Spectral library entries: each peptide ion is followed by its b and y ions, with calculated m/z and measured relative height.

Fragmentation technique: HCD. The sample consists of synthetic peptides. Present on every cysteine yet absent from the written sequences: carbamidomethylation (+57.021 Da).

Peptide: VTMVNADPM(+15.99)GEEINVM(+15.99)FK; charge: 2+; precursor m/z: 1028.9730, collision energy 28
peak(147.113, 35) "y1"
peak(201.123, 78) "b2"
peak(294.181, 122) "y2"
peak(332.164, 300) "b3"
peak(431.232, 252) "b4"
peak(441.217, 293) "y3"
peak(540.285, 97) "y4"
peak(545.275, 130) "b5"
peak(616.312, 193) "b6"
peak(654.328, 280) "y5"
peak(663.807, 423) "y11^2"
peak(721.321, 39) "y12^2"
peak(731.339, 389) "b7"
peak(767.412, 121) "y6"
peak(813.861, 84) "y14^2"
peak(828.392, 33) "b8"
peak(863.395, 83) "y15^2"
peak(896.455, 140) "y7"
peak(928.915, 52) "y16^2"
peak(975.427, 35) "b9"
peak(979.439, 9) "y17^2"
peak(1025.497, 43) "y8"
peak(1082.519, 159) "y9"
peak(1161.491, 15) "b11"
peak(1229.554, 38) "y10"
peak(1290.534, 15) "b12"
peak(1326.607, 999) "y11"
peak(1403.618, 27) "b13"
peak(1441.634, 233) "y12"
peak(1512.671, 116) "y13"
peak(1616.729, 15) "b15"
peak(1626.714, 120) "y14"

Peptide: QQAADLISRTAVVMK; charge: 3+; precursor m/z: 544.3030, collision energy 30
peak(147.113, 342) "y1"
peak(257.124, 56) "b2"
peak(278.153, 338) "y2"
peak(328.162, 8) "b3"
peak(377.222, 98) "y3"
peak(446.258, 171) "y8^2"
peak(476.290, 16) "y4"
peak(502.800, 253) "y9^2"
peak(559.342, 454) "y10^2"
peak(616.855, 586) "y11^2"
peak(648.375, 14) "y6"
peak(652.374, 692) "y12^2"
peak(677.378, 17) "b13^2"
peak(687.892, 999) "y13^2"
peak(742.898, 53) "b14^2"
peak(751.922, 69) "y14^2"
peak(891.508, 52) "y8"
peak(1004.592, 13) "y9"

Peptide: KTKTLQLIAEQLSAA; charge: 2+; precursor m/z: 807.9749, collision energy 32
peak(161.092, 356) "y2"
peak(230.150, 152) "b2"
peak(248.124, 291) "y3"
peak(358.245, 148) "b3"
peak(361.208, 139) "y4"
peak(407.263, 123) "b7^2"
peak(459.293, 68) "b4"
peak(463.805, 144) "b8^2"
peak(489.267, 90) "y5"
peak(499.324, 144) "b9^2"
peak(563.845, 336) "b10^2"
peak(618.309, 19) "y6"
peak(627.874, 948) "b11^2"
peak(684.417, 350) "b12^2"
peak(700.435, 389) "b6"
peak(727.932, 154) "b13^2"
peak(763.451, 109) "b14^2"
peak(813.519, 705) "b7"
peak(926.603, 999) "b8"
peak(997.640, 465) "b9"
peak(1126.683, 592) "b10"
peak(1254.742, 491) "b11"
peak(1367.826, 168) "b12"
peak(1454.858, 33) "b13"

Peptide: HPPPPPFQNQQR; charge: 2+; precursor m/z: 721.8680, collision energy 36
peak(175.119, 71) "y1"
peak(235.119, 745) "b2"
peak(459.233, 76) "y7^2"
peak(507.759, 976) "y8^2"
peak(556.286, 652) "y9^2"
peak(604.812, 75) "y10^2"
peak(673.338, 71) "y5"
peak(917.459, 384) "y7"
peak(1014.512, 369) "y8"
peak(1111.564, 999) "y9"
peak(1208.617, 537) "y10"
peak(1305.670, 63) "y11"

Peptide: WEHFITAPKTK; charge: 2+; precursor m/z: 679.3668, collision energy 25
peak(147.113, 44) "y1"
peak(248.160, 143) "y2"
peak(316.129, 69) "b2"
peak(376.255, 15) "y3"
peak(453.188, 287) "b3"
peak(473.308, 171) "y4"
peak(521.806, 999) "y9^2"
peak(544.345, 81) "y5"
peak(586.327, 82) "y10^2"
peak(600.257, 168) "b4"
peak(606.314, 74) "b10^2"
peak(645.393, 238) "y6"
peak(713.341, 161) "b5"
peak(758.477, 259) "y7"
peak(814.388, 60) "b6"
peak(885.425, 111) "b7"
peak(905.545, 306) "y8"
peak(982.478, 10) "b8"
peak(1042.604, 121) "y9"
peak(1110.573, 48) "b9"
peak(1171.647, 20) "y10"
peak(1211.621, 21) "b10"

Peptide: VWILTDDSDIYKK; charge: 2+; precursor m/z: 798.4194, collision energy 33
peak(147.113, 29) "y1"
peak(275.208, 62) "y2"
peak(286.155, 999) "b2"
peak(399.239, 213) "b3"
peak(438.271, 111) "y3"
peak(492.238, 3) "y8^2"
peak(512.323, 18) "b4"
peak(542.761, 23) "y9^2"
peak(551.355, 67) "y4"
peak(599.304, 33) "y10^2"
peak(613.371, 5) "b5"
peak(655.846, 36) "y11^2"
peak(666.382, 16) "y5"
peak(748.885, 20) "y12^2"
peak(753.414, 75) "y6"
peak(843.425, 2) "b7"
peak(868.441, 63) "y7"
peak(983.468, 90) "y8"
peak(1045.484, 6) "b9"
peak(1084.516, 307) "y9"
peak(1158.568, 2) "b10"
peak(1197.600, 329) "y10"
peak(1310.684, 231) "y11"
peak(1496.763, 9) "y12"

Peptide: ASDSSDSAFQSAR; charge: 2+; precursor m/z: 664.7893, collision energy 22
peak(159.076, 249) "b2"
peak(175.119, 246) "y1"
peak(246.156, 165) "y2"
peak(274.103, 296) "b3"
peak(333.188, 764) "y3"
peak(361.135, 454) "b4"
peak(448.167, 179) "b5"
peak(461.247, 582) "y4"
peak(484.725, 113) "y9^2"
peak(528.241, 164) "y10^2"
peak(563.194, 409) "b6"
peak(585.755, 410) "y11^2"
peak(608.315, 999) "y5"
peak(629.271, 364) "y12^2"
peak(650.226, 188) "b7"
peak(679.352, 563) "y6"
peak(721.263, 336) "b8"
peak(766.384, 811) "y7"
peak(868.332, 199) "b9"
peak(881.411, 869) "y8"
peak(968.443, 747) "y9"
peak(996.391, 215) "b10"
peak(1055.475, 337) "y10"
peak(1170.502, 185) "y11"

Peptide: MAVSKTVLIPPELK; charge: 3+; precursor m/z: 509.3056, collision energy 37
peak(147.113, 76) "y1"
peak(203.085, 136) "b2"
peak(243.650, 8) "y4^2"
peak(260.197, 146) "y2"
peak(292.176, 108) "y5^2"
peak(302.153, 33) "b3"
peak(359.202, 11) "b7^2"
peak(389.185, 21) "b4"
peak(389.239, 26) "y3"
peak(486.292, 260) "y4"
peak(517.280, 35) "b5"
peak(569.366, 11) "y10^2"
peak(583.345, 999) "y5"
peak(618.328, 51) "b6"
peak(690.402, 9) "b13^2"
peak(696.429, 68) "y6"
peak(717.396, 55) "b7"
peak(809.513, 24) "y7"
peak(830.480, 68) "b8"
peak(908.582, 26) "y8"
peak(943.565, 5) "b9"
peak(1009.629, 26) "y9"

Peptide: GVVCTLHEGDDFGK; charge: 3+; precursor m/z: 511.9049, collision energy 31
peak(147.113, 134) "y1"
peak(157.097, 368) "b2"
peak(204.134, 275) "y2"
peak(256.166, 60) "b3"
peak(351.203, 436) "y3"
peak(416.196, 4) "b4"
peak(452.693, 309) "y8^2"
peak(466.230, 125) "y4"
peak(509.235, 106) "y9^2"
peak(517.244, 2) "b5"
peak(559.759, 270) "y10^2"
peak(581.257, 20) "y5"
peak(592.256, 2) "b11^2"
peak(638.278, 205) "y6"
peak(639.775, 999) "y11^2"
peak(689.309, 776) "y12^2"
peak(694.301, 2) "b13^2"
peak(738.843, 3) "y13^2"
peak(767.321, 204) "y7"
peak(904.380, 283) "y8"
peak(1017.464, 85) "y9"
peak(1118.511, 107) "y10"
peak(1278.542, 13) "y11"

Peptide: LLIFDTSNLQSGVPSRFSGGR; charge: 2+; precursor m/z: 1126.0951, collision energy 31
peak(175.119, 90) "y1"
peak(227.175, 106) "b2"
peak(289.162, 15) "y3"
peak(340.259, 34) "b3"
peak(376.194, 34) "y4"
peak(523.262, 32) "y5"
peak(674.360, 37) "y13^2"
peak(731.381, 26) "y14^2"
peak(774.898, 28) "y15^2"
peak(825.421, 999) "y16^2"
peak(863.448, 45) "y8"
peak(882.935, 44) "y17^2"
peak(956.469, 25) "y18^2"
peak(1013.011, 62) "y19^2"
peak(1017.562, 26) "b9"
peak(1019.538, 17) "y10"
peak(1069.553, 18) "y20^2"
peak(1106.570, 20) "y11"
peak(1234.629, 17) "y12"
peak(1388.742, 21) "b13"
peak(1911.931, 18) "y18"

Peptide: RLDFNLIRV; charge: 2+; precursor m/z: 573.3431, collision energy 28
peak(118.086, 89) "y1"
peak(270.192, 60) "b2"
peak(274.187, 43) "y2"
peak(385.219, 892) "b3"
peak(387.271, 45) "y3"
peak(514.804, 568) "b8^2"
peak(646.331, 246) "b5"
peak(759.415, 514) "b6"
peak(761.467, 999) "y6"
peak(872.499, 309) "b7"
peak(876.494, 264) "y7"
peak(989.578, 208) "y8"

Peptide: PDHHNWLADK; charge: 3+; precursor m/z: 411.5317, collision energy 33
peak(147.113, 792) "y1"
peak(213.087, 222) "b2"
peak(244.106, 112) "b4^2"
peak(262.140, 839) "y2"
peak(301.128, 442) "b5^2"
peak(333.177, 999) "y3"
peak(350.146, 392) "b3"
peak(394.167, 454) "b6^2"
peak(442.225, 234) "y7^2"
peak(446.261, 588) "y4"
peak(450.709, 109) "b7^2"
peak(486.228, 76) "b8^2"
peak(487.205, 248) "b4"
peak(510.754, 253) "y8^2"
peak(568.268, 171) "y9^2"
peak(601.248, 336) "b5"
peak(632.340, 214) "y5"
peak(746.383, 193) "y6"
peak(787.327, 137) "b6"
peak(883.442, 174) "y7"
peak(900.411, 16) "b7"

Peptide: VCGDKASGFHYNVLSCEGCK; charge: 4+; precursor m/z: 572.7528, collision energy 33
peak(147.113, 100) "y1"
peak(260.106, 148) "b2"
peak(307.143, 135) "y2"
peak(317.128, 12) "b3"
peak(327.123, 49) "y5^2"
peak(364.165, 303) "y3"
peak(370.639, 43) "y6^2"
peak(408.182, 10) "b11^3"
peak(432.155, 38) "b4"
peak(446.196, 179) "b12^3"
peak(479.219, 23) "b13^3"
peak(493.208, 223) "y4"
peak(530.237, 241) "b10^2"
peak(560.250, 13) "b5"
peak(611.769, 147) "b11^2"
peak(631.287, 16) "b6"
peak(653.238, 276) "y5"
peak(661.289, 15) "b18^3"
peak(668.791, 999) "b12^2"
peak(676.968, 13) "y18^3"
peak(683.798, 27) "y11^2"
peak(718.319, 426) "b7"
peak(718.325, 426) "b13^2"
peak(730.312, 115) "y19^3"
peak(740.270, 842) "y6"
peak(774.867, 39) "b14^2"
peak(829.359, 31) "y14^2"
peak(853.354, 219) "y7"
peak(864.877, 33) "y15^2"
peak(922.409, 76) "b9"
peak(928.925, 9) "y16^2"
peak(952.423, 46) "y8"
peak(1059.468, 43) "b10"
peak(1066.466, 66) "y9"
peak(1229.529, 51) "y10"